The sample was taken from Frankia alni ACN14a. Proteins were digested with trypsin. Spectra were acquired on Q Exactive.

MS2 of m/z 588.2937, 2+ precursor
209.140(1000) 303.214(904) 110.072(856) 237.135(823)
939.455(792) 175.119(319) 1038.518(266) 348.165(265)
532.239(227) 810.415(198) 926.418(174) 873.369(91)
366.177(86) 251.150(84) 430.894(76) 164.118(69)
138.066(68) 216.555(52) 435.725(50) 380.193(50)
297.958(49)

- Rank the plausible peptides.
  HVEYQTDKR (confidence 99%)

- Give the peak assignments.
  y1: 175.119
y2: 303.214
y6: 810.415
y7: 939.455
y8: 1038.518
b2: 237.135
b3: 366.177
b7: 873.369
b3-H2O: 348.165
a2: 209.140
H immonium: 110.072